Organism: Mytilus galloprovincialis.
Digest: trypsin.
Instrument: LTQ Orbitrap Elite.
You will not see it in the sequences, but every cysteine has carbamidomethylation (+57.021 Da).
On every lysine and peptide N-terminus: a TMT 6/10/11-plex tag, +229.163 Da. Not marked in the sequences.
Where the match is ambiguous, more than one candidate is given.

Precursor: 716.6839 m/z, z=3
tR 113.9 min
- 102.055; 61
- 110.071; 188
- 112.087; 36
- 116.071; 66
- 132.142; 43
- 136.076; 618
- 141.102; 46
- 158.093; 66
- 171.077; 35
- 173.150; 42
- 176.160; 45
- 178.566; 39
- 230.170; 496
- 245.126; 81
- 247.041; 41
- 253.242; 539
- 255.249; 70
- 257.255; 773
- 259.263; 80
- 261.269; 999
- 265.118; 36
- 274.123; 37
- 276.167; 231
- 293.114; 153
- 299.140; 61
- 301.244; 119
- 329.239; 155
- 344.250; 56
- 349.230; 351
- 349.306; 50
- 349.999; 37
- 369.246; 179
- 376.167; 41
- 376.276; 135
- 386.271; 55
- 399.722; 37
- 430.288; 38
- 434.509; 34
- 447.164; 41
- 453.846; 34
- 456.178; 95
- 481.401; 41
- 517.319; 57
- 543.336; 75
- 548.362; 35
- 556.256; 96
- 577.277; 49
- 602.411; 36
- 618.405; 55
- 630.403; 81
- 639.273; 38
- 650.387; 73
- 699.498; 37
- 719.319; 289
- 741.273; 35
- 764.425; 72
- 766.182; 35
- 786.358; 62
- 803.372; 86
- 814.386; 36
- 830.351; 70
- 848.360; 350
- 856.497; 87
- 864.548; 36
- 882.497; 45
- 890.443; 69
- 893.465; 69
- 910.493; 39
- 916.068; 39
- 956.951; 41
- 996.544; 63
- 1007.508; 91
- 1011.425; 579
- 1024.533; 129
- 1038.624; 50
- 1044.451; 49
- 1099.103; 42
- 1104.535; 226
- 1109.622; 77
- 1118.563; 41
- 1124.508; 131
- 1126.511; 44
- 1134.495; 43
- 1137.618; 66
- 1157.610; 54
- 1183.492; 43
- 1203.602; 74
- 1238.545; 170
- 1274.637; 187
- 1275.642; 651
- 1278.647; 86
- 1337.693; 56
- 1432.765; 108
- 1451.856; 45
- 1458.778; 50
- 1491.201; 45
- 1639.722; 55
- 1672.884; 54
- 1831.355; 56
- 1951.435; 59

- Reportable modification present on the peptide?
  Negative.

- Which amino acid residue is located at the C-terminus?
  That is arginine (R).

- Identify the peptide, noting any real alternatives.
  1. RPPSNENLYEYYMSR, high

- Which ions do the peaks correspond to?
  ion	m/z
immonium Y	136.076
y7	1011.425
cleaved tag	230.170
y6	848.360
y5	719.319
y9	1238.545
y8	1124.508
b7	1024.533
y4	556.256
internal-YEY	456.178
b7-NH3	1007.508
y2-NH3	245.126
a8	1109.622
b4-NH3	650.387
b5-NH3	764.425
y6-H2O	830.351
b6-NH3	893.465
b8	1137.618
y1-NH3	158.093
a7	996.544
immonium E	102.055
b1	386.271
a6	882.497
y3-NH3	376.167
b6	910.493
internal-PPSNEN	639.273
immonium R-NH3	112.087